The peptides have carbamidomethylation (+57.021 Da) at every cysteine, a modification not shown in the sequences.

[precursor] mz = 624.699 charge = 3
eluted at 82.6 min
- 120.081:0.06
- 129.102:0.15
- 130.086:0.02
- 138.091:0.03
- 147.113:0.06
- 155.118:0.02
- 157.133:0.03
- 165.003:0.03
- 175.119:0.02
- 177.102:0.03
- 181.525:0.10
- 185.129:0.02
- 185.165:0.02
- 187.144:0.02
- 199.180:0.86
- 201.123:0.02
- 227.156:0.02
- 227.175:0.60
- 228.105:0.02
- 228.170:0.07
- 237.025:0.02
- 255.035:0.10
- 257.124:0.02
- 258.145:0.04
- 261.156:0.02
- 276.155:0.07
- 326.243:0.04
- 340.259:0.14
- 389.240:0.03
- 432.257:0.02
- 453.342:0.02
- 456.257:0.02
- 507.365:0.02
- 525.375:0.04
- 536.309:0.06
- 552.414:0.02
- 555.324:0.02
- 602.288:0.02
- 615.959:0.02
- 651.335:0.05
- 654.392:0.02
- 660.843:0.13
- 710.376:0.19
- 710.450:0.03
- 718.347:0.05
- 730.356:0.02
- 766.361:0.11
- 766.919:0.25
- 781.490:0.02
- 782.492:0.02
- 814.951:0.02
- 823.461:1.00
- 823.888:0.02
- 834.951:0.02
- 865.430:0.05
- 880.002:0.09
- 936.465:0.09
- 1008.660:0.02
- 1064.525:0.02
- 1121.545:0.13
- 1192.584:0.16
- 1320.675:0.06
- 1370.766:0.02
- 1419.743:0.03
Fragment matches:
| m/z | ion |
|---|---|
| 120.081 | Imm-F |
| 129.102 | y_1-18 |
| 130.086 | y_1-17 |
| 147.113 | y_1 |
| 199.180 | a_2 |
| 227.175 | b_2 |
| 228.170 | internal VK |
| 257.124 | internal AGQ |
| 258.145 | y_2-18 |
| 276.155 | y_2 |
| 326.243 | internal LLV |
| 340.259 | b_3 |
| 389.240 | y_3 |
| 453.342 | b_4 |
| 536.309 | y_4 |
| 552.414 | b_5 |
| 651.335 | y_5 |
| 660.843 | y_12(2+) |
| 710.376 | y_13(2+) |
| 766.361 | y_6 |
| 766.919 | y_14(2+) |
| 814.951 | y_15-17(2+) |
| 823.461 | y_15(2+) |
| 865.430 | y_7 |
| 880.002 | y_16(2+) |
| 936.465 | y_8 |
| 1064.525 | y_9 |
| 1121.545 | y_10 |
| 1192.584 | y_11 |
| 1320.675 | y_12 |
| 1419.743 | y_13 |
Peptide: IILLVKAGQAVDDFIEK (very strong, 99%)
Mods: none
Calculated monoisotopic mass: 1871.0768 Da
Cleavages seen: 16 of 16
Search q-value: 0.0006

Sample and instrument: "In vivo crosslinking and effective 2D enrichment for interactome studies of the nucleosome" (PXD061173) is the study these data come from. The origin of the sample is Homo sapiens. The study improves an in vivo crosslinking mass spectrometry workflow using the azide-tagged crosslinker DSBSO, combining affinity enrichment on DBCO magnetic beads with size exclusion chromatography to map protein-protein interactions. Whole K562 cells or their nuclear extracts were crosslinked in replicates, and several SEC fractions per sample were analysed by LC-MS. Conditions of this sample: strain: K562; material: whole cells; treatment: in vivo crosslinking with DSBSO; dose: 2 mM DSBSO; extract: DBCO bead affinity enrichment of crosslinked peptides, size exclusion fractionation; fraction: SEC fraction 10. enzyme=trypsin. Spectra were recorded on Orbitrap Eclipse using HCD fragmentation.